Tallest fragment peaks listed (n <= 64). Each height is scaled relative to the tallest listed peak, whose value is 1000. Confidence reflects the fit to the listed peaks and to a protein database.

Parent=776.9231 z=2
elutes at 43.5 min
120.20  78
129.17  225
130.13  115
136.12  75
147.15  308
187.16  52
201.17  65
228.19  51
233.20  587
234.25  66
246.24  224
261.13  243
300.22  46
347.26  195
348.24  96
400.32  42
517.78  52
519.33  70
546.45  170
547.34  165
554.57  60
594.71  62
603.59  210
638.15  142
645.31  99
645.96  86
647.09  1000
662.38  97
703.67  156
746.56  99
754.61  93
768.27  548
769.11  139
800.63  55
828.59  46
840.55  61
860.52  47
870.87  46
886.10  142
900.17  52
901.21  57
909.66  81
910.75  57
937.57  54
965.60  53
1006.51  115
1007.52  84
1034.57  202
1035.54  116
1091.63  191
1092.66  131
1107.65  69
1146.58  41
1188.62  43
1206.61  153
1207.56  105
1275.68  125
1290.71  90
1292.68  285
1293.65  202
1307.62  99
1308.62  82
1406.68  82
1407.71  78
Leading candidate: FISNGPFKDTVTVK
Estimated probability: 0.99
Alternatives: none in contention
Modified residues: none
Matched intensity: 77%
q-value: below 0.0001
Organism: Mus musculus
Neutral mass: 1551.832 Da
Order not shown by the fragments: F7-K8
Ions assigned: y1-H2O (129.17); y1 (147.15); y2-H2O (228.19); a2 (233.20); y2 (246.24); b2 (261.13); y3 (347.26); b3 (348.24); y9^2+ (517.78); b5 (519.33); y10^2+ (546.45); y5 (547.34); y11^2+ (603.59); y6-NH3 (645.31); y12^2+ (647.09); y6 (662.38); y13^2+ (703.67); parent-H2O^2+ (768.27); y8 (937.57); b9 (1006.51); b9 13C (1007.52); y9 (1034.57); y9 13C (1035.54); y10 (1091.63); y10 13C (1092.66); b10 (1107.65); b11 (1206.61); b11 13C (1207.56); y12-NH3 (1275.68); b12-NH3 (1290.71); y12 (1292.68); y12 13C (1293.65); b12 (1307.62); b12 13C (1308.62); b13 (1406.68); b13 13C (1407.71)

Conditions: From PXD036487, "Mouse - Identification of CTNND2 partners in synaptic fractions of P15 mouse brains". Sample source (organism): Mus musculus. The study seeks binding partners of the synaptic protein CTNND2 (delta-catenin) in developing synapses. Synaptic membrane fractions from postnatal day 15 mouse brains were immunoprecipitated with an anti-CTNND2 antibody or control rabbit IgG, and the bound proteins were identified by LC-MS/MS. Brain subcellular fractionation gave CHAPS-solubilised synaptic membranes; co-IP used anti-CTNND2 or IgG cross-linked to protein G magnetic beads; on-bead trypsin/LysC digestion; C18 StageTip desalting; LC-MS/MS on an Orbitrap Fusion. enzyme=trypsin. Fragmentation was carried out by HCD, with Orbitrap Fusion as the instrument. The fragment scans are low resolution (about ±0.5 m/z).